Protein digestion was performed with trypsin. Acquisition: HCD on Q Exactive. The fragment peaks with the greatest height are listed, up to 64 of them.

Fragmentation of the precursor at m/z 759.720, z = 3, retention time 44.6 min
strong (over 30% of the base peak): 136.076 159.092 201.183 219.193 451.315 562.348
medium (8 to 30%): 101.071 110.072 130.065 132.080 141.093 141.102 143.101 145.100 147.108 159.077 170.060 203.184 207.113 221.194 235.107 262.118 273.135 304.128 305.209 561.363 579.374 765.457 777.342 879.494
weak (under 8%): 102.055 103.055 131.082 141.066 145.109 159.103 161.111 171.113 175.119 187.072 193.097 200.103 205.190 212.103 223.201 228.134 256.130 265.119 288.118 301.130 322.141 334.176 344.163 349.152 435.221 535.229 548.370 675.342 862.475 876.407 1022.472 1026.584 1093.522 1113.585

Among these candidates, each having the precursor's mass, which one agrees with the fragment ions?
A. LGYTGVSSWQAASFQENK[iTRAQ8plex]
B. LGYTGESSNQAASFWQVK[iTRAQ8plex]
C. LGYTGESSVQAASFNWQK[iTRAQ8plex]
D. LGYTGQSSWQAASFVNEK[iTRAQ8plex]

Answer: C, LGYTGESSVQAASFNWQK[iTRAQ8plex]. The matched b and y ions number 4 for A, 4 for B, 11 for C and 4 for D.

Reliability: 99%
Peak annotations:
immonium Q	101.071
immonium E	102.055
internal TG-CO	131.082
immonium Y	136.076
internal TG-H2O	141.066
internal TG	159.077
immonium W	159.092
b2	171.113
internal GE	187.072
internal QA	200.103
internal SF-CO	207.113
internal VQ	228.134
internal SF	235.107
internal FN	262.118
internal YT	265.119
internal NW-CO	273.135
internal TGE	288.118
internal NW	301.130
tag ion	305.209
b3	334.176
internal SFN	349.152
b4	435.221
y1	451.315
internal SFNW	535.229
y2-H2O	561.363
y2-NH3	562.348
y2	579.374
y3	765.457
b8-H2O	777.342
y4-NH3	862.475
b9-H2O	876.407
y4	879.494
b10	1022.472
y5	1026.584
b11	1093.522
y6	1113.585